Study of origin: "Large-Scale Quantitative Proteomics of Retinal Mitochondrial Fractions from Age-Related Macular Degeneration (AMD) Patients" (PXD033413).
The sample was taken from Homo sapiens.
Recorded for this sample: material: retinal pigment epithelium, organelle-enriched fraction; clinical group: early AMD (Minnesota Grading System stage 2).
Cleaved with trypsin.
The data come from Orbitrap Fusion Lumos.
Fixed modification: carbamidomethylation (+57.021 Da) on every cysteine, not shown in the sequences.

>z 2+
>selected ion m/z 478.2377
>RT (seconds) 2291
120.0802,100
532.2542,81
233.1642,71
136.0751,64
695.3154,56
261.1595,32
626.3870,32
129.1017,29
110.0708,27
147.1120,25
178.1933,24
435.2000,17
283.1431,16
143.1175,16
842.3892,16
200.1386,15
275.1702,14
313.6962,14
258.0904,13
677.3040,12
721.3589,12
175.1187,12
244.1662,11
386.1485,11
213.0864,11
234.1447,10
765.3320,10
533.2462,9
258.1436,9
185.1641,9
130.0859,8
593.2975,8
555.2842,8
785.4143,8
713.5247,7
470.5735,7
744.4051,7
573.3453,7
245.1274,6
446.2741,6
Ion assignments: 147.1120 is y1 +K, 275.1702 is y2 +Q, 435.2000 is y3 +C, 532.2542 is y4 +P, 695.3154 is y5 +Y, 842.3892 is y6 +F, 261.1595 is b2 +LF, 129.1017 is y1-H2O, 130.0859 is y1-NH3, 258.1436 is y2-NH3, 233.1642 is a2, 258.0904 is int. PC, 386.1485 is int. PCQ, 120.0802 is F immonium, 136.0751 is Y immonium
Top candidate: LFYPCQK
Assignment confidence: confident
Formula: C45H66N10O11S; Mass error: -2.6 ppm; Intensity explained: 64%; Bond coverage: 6 of 6; Taxon: Homo sapiens; Residues whose order the peaks leave open: none